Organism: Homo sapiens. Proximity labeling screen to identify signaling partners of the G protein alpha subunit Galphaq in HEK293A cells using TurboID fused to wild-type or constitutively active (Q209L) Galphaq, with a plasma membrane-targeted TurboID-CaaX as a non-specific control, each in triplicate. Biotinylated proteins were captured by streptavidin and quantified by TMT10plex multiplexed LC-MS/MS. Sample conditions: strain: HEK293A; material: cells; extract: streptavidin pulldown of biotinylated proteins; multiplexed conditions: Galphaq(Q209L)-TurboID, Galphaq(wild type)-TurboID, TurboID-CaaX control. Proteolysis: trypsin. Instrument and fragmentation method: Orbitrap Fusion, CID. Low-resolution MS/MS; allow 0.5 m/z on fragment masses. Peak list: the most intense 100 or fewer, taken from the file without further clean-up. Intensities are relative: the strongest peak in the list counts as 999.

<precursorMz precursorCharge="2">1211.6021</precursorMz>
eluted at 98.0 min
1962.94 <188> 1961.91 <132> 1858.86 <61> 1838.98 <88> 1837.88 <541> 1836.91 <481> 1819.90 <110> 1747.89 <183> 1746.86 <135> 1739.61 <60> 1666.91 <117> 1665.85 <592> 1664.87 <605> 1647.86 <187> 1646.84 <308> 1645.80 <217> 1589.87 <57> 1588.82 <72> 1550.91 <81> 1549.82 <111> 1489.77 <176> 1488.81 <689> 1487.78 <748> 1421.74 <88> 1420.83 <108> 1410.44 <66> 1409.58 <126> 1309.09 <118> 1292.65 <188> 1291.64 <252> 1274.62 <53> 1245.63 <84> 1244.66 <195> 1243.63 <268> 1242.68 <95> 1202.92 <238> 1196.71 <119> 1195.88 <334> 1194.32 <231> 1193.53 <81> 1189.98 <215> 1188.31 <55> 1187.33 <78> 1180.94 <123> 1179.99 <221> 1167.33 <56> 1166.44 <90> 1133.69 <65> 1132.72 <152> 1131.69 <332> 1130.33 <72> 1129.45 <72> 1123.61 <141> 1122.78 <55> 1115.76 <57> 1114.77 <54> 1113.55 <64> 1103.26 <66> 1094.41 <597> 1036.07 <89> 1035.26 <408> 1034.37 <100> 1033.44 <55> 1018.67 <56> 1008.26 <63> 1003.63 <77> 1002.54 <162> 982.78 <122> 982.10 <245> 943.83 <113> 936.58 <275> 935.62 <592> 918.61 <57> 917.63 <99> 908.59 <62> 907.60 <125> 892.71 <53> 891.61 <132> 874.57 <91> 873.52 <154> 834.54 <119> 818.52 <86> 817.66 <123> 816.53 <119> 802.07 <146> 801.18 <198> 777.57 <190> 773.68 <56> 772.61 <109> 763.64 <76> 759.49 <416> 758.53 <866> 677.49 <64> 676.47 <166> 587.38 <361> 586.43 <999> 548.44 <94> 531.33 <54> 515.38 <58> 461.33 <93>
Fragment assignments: 515.38 [y5] | 586.43 [y6 +A] | 758.53 [y8 +GD] | 873.52 [y9 +D] | 1002.54 [y10 +E] | 1291.64 [y12 +C[Carbamidomethyl]E] | 1487.78 [y14 +PV] | 1588.82 [y15 +T] | 1645.80 [y16 +G] | 1746.86 [y17 +T] | 1961.91 [y19 +SQ] | 461.33 [b2 +[TMTpro]-GV] | 548.44 [b3 +S] | 676.47 [b4 +Q] | 777.57 [b5 +T] | 834.54 [b6 +G] | 935.62 [b7 +T] | 1420.83 [b11] | 1549.82 [b12 +E] | 1664.87 [b13 +D] | 1836.91 [b15 +GD] | 1113.55 [y11-18] | 816.53 [b6-18] | 817.66 [b6-17] | 917.63 [b7-18] | 1646.84 [b13-18] | 1819.90 [b15-17] | 907.60 [a7] | 1131.69 [b9 or y11] | 1202.92 [parent-18^2] | 587.38 [y6 13C] | 677.49 [b4 13C] | 759.49 [y8 13C] | 874.57 [y9 13C] | 936.58 [b7 13C] | 1003.63 [y10 13C] | 1292.65 [y12 13C] | 1421.74 [b11 13C] | 1488.81 [y14 13C] | 1550.91 [b12 13C] | 1589.87 [y15 13C] | 1665.85 [b13 13C] | 1837.88 [b15 13C] | 1962.94 [y19 13C]
Suggested sequence: [TMTpro]-GVSQTGTPVC[Carbamidomethyl]EEDGDAGLGIR
Chance of being right: 99%
Mods: a TMTpro tag on the N-terminus and carbamidomethylation on C10
Theoretical neutral mass: 2421.1767 Da
Error: +5.4 ppm
Cleavages seen: 12 of 20
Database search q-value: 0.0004
Protein match: TP53-binding protein 1 (TP53BP1, Q12888)
Protein positions: 1366-1386
Taxon: Homo sapiens
Observed mass: 2421.190 Da
Residues the ladder does not order: G1-V2, P8-V9, C10-E11, G14-D15, G17-R21